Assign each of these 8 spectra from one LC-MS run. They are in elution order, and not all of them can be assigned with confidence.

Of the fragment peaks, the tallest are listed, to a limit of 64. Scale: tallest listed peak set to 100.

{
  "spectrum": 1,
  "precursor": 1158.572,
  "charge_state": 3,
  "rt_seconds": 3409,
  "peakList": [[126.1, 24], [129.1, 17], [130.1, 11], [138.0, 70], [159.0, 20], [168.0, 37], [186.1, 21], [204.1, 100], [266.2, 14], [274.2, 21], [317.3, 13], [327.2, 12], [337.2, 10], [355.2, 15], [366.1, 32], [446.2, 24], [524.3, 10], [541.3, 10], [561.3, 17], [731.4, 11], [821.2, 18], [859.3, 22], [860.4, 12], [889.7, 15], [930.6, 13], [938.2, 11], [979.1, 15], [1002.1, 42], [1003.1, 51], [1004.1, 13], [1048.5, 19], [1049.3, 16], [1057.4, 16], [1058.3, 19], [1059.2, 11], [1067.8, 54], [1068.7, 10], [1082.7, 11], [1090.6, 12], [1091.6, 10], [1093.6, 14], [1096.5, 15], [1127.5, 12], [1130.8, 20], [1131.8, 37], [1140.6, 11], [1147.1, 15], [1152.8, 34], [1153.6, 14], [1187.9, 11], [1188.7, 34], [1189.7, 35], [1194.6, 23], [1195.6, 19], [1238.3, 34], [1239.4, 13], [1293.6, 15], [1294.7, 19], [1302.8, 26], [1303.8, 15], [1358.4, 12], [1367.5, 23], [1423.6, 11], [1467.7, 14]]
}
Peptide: WSGPLSLQEVDEQPQ[Deamidated]HPLHVTYAGAAVDELGK picked at isotope +1
How sure: more likely than not, 65%
Other candidates: WSGPLSLQ[Deamidated]EVDEQPQHPLHVTYAGAAVDELGK picked at isotope +1 (less likely, 15%); WSGPLSLQ[Deamidated]EVDEQ[Deamidated]PQHPLHVTYAGAAVDELGK (less likely, 5%)
Ion assignments for the first candidate: 204.1: y2, 1188.7: y22++, 1238.3: y23++, 366.1: y7++, 1302.8: y24++, 446.2: y4, 1194.6: y12, 859.3: y9, 274.2: b2, 186.1: y2-H2O, 1048.5: y29+++, 821.2: y16++, 129.1: y1-H2O, 561.3: y5, 1293.6: y13, 1096.5: y31+++, 889.7: y17++, 1093.6: y11, 930.6: y10, 317.3: y3, 860.4: y9 iso1, 1090.6: b19++ or b30+++, 731.4: y7, 1423.6: y26++, 541.3: b5

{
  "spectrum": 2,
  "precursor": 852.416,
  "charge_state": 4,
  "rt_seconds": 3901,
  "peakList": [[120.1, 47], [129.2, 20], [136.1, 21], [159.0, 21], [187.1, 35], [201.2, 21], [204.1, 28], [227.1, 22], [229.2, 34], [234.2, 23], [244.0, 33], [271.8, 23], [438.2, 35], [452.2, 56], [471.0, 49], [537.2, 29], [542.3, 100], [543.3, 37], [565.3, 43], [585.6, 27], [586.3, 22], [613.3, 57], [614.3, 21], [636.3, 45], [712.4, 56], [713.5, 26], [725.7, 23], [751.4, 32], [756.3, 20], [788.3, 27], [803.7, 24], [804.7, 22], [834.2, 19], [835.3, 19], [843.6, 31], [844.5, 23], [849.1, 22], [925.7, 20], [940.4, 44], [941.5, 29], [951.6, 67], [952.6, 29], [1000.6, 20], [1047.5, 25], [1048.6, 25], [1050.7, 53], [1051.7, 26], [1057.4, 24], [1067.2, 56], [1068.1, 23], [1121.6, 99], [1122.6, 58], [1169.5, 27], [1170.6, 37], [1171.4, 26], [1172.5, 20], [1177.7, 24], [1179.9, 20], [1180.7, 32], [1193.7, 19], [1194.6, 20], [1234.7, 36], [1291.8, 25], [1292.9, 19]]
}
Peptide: VQALNDMGFAPEPAVVMGHSGEDLPMVAPGNVR picked at isotope +1
How sure: about even, 45%
Other candidates: VQ[Deamidated]ALNDMGFAPEPAVVMGHSGEDLPMVAPGNVR (less likely, 10%)
Ion assignments for the first candidate: 542.3: y5, 613.3: y6, 1067.2: y21++, 712.4: y7, 471.0: y9++, 120.1: immonium F, 940.4: y9, 543.3: y5 iso1, 843.6: y8, 941.5: y9 iso1, 713.5: y7 iso1, 1047.5: b10, 271.8: y5++, 614.3: y6 iso1, 1179.9: y23++

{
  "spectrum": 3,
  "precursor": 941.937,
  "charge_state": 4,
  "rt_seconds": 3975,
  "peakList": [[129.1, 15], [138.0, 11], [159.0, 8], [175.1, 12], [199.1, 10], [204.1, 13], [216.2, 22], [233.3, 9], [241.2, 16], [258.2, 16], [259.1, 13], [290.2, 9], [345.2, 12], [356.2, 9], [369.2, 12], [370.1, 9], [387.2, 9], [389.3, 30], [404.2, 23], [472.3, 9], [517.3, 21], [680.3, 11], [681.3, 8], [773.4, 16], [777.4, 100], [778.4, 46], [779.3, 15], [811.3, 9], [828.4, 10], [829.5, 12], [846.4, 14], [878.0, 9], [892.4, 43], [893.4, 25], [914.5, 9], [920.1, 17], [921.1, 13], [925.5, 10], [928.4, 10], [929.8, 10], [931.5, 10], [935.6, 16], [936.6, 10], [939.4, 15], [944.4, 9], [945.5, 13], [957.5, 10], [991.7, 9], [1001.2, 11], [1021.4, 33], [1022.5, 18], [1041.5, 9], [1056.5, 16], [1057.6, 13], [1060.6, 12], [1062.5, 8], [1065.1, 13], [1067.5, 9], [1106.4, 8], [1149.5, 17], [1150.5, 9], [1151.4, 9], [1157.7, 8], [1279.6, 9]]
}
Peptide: SQETGDLDVGGLQETDKIIEVEEEQEDPYLNDR picked at isotope +1
How sure: about even, 55%
Other candidates: SQETGDLDVGGLQETDKIIEVEEEQ[Deamidated]EDPYLNDR (less likely, 15%); SQETGDLDVGGLQ[Deamidated]ETDKIIEVEEEQEDPYLNDR (less likely, 15%)
Ion assignments for the first candidate: 777.4: y6, 778.4: y6 iso1, 892.4: y7, 1021.4: y8, 389.3: y6++, 893.4: y7 iso1, 404.2: y3, 216.2: b2, 517.3: y4, 1022.5: y8 iso1, 1149.5: y9, 846.4: b8, 1065.1: b20++, 945.5: b9, 345.2: b3, 175.1: y1, 680.3: y5, 928.4: b9-NH3, 828.4: b8-H2O, 199.1: b2-NH3, 290.2: y2, 1041.5: b11-H2O, 991.7: b19-H2O++, 944.4: b18++, 1150.5: y9 iso1

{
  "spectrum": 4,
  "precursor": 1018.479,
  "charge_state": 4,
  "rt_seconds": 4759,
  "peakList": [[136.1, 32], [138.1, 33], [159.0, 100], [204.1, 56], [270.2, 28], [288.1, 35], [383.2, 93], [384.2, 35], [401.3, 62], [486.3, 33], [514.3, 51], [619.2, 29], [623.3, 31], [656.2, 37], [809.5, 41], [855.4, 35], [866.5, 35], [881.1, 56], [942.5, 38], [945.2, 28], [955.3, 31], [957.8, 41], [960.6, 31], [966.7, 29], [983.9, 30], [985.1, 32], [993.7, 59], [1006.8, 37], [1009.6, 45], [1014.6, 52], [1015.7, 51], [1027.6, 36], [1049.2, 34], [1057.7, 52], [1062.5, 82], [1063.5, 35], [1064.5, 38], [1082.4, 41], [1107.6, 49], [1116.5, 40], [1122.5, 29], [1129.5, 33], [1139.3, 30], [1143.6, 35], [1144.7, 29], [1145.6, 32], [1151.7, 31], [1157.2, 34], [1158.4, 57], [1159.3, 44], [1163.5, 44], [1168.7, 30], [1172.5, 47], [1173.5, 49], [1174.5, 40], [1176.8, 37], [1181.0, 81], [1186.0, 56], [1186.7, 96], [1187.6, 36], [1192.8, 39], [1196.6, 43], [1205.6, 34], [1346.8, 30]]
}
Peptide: LTWIPGDANNSPITDYVVQ[Deamidated]FEEDQFQPGVWHDHSK
How sure: less likely, 35%
Other candidates: LTWIPGDANNSPITDYVVQFEEDQ[Deamidated]FQPGVWHDHSK (less likely, 20%); LTWIPGDANNSPITDYVVQFEEDQFQPGVWHDHSK picked at isotope +1 (less likely, 15%); LTWIPGDANNSPITDYVVQFEEDQFQ[Deamidated]PGVWHDHSK (less likely, 10%)
Ion assignments for the first candidate: 159.0: immonium W, 1186.7: y31+++, 1062.5: y9, 401.3: b3, 514.3: b4, 1107.6: y18++, 1082.4: b10, 809.5: y6, 1063.5: y9 iso1, 1157.2: y19++, 486.3: y4, 136.1: immonium Y, 623.3: y5, 1346.8: y22++

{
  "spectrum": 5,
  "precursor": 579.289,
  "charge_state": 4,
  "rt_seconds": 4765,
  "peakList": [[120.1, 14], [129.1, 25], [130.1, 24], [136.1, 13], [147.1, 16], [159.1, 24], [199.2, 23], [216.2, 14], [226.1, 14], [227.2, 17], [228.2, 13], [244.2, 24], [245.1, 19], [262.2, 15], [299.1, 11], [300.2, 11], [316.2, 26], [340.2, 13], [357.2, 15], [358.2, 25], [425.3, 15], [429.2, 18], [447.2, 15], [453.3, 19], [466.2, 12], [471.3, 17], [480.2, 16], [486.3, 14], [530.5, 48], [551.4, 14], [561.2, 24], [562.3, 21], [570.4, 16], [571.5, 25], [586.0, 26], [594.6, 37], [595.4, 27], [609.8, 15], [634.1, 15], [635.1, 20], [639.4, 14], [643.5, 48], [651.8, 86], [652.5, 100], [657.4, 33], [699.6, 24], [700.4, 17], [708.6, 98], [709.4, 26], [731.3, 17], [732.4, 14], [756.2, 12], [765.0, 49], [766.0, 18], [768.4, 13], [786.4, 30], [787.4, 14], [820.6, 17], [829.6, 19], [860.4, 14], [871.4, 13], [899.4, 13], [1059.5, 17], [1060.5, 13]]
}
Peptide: EDLIWELLNQ[Deamidated]AQEHFGKDK
How sure: less likely, 35%
Other candidates: EDLIWELLNQAQ[Deamidated]EHFGKDK (less likely, 35%); EDLIWELLN[Deamidated]QAQEHFGKDK (less likely, 25%)
The doubt is over which residue is modified.
Ion assignments for the first candidate: 708.6: y12++, 651.8: y11++, 765.0: y13++, 530.5: y9++, 594.6: y5 or y10++, 657.4: b5, 786.4: b6, 129.1: y1-H2O, 358.2: b3, 159.1: immonium W, 244.2: y2-H2O, 453.3: b4-H2O, 829.6: y14++, 1059.5: y9, 731.3: y6, 471.3: b4, 147.1: y1, 447.2: y4, 262.2: y2, 639.4: b5-H2O, 860.4: y7, 120.1: immonium F, 787.4: b6 iso1, 340.2: b3-H2O, 899.4: b7, 1060.5: y9 iso1, 768.4: b6-H2O

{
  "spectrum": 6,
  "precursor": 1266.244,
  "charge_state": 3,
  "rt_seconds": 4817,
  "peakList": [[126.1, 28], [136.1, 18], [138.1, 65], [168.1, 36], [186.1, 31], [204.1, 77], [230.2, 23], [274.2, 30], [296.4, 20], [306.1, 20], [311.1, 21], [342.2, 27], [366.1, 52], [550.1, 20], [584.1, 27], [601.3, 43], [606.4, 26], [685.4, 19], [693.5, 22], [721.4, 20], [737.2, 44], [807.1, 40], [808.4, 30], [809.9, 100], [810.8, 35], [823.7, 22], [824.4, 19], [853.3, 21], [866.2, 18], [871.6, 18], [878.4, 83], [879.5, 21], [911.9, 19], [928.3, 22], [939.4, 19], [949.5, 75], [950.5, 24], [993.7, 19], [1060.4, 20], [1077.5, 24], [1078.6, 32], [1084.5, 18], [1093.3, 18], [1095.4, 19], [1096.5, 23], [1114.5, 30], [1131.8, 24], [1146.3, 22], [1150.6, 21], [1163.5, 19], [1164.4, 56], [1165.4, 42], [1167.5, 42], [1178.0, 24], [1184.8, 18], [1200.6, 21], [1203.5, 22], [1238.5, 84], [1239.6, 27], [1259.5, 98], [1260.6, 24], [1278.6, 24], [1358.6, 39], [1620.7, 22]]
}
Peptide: YFLAELLSEPNQTENDALEPEDLSQAAEQDEMR picked at isotope +1
How sure: more likely than not, 80%
Other candidates: -
Ion assignments: 809.9: y14++, 878.4: y7, 949.5: y8, 1164.4: y10, 737.2: b6, 1165.4: y10 iso1, 807.1: y6, 1077.5: y9, 950.5: y8 iso1, 1146.3: y10-H2O, 879.5: y7 iso1, 311.1: b2, 1060.4: y9-NH3, 550.1: y4, 306.1: y2, 1163.5: b10, 136.1: immonium Y

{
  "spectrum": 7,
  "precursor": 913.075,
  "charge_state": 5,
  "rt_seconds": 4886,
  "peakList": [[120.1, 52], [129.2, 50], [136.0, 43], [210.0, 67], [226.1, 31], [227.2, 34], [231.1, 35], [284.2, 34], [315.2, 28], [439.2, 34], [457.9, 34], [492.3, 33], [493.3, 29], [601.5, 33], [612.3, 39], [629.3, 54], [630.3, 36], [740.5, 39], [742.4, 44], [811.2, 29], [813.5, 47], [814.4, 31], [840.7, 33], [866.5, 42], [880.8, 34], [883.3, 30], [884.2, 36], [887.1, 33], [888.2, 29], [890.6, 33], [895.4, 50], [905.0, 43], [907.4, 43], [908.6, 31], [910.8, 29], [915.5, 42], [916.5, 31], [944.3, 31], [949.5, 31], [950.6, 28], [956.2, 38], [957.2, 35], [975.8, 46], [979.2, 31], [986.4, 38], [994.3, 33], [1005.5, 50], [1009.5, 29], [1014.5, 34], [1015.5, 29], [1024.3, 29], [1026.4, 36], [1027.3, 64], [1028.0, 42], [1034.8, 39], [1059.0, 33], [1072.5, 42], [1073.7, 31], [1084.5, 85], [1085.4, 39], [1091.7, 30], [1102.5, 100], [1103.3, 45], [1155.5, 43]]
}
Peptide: EPTESTQQLNKPEVLEVTLNRPFLFAVYDQ[Deamidated]SATALHFLGR picked at isotope +1
How sure: more likely than not, 70%
Other candidates: EPTESTQQLN[Deamidated]KPEVLEVTLNRPFLFAVYDQSATALHFLGR picked at isotope +1 (less likely, 10%)
Ion assignments for the first candidate: 1102.5: y29+++, 629.3: y5, 120.1: immonium F, 813.5: y7, 742.4: y6, 136.0: immonium Y, 1155.5: y20++, 1072.5: y10, 1014.5: b9, 227.2: b2, 492.3: y4, 814.4: y7 iso1, 1073.7: y10 iso1, 315.2: y5++

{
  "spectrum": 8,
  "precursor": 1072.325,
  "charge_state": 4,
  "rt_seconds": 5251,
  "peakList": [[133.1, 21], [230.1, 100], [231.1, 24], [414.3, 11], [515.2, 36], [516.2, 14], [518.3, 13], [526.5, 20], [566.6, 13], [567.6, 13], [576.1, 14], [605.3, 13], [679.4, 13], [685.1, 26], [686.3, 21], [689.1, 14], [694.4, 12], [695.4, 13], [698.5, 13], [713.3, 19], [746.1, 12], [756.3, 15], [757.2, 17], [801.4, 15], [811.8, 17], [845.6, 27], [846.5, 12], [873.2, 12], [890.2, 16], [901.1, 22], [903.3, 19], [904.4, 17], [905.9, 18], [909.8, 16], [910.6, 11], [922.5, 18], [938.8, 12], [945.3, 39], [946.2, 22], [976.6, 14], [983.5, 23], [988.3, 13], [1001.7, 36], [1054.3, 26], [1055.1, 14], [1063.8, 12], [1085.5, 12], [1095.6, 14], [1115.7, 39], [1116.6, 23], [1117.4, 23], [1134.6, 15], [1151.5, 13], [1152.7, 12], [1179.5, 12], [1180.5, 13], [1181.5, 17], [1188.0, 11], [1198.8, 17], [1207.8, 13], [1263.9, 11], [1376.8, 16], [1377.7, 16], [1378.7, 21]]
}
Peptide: TIHLTM[Oxidation]PQLVLQGSYDLQDLLAQAELPAILHTELN[Deamidated]LQK picked at isotope +1
How sure: more likely than not, 75%
Other candidates: TIHLTM[Oxidation]PQLVLQGSYDLQDLLAQ[Deamidated]AELPAILHTELNLQ[Deamidated]K (less likely, 5%)
Ion assignments for the first candidate: 1115.7: y20++, 983.5: y8, 526.5: b9++, 713.3: b6, 1198.8: b21++, 1377.7: y12, 576.1: b10++, 1180.5: y21++, 695.4: b6-H2O, 746.1: y13++, 1085.5: b19++

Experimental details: The biological source of the sample is Homo sapiens. CSF (1 mL) taken before anesthetic administration, centrifuged within one hour, stored at -80 °C; label-free LC-MS/MS on an Orbitrap Fusion Lumos. Sample conditions: material: cerebrospinal fluid; clinical group: non-pregnant. The proteins had been digested by trypsin. Acquisition: HCD on Orbitrap Fusion Lumos. Fragment tolerance: 0.5 m/z.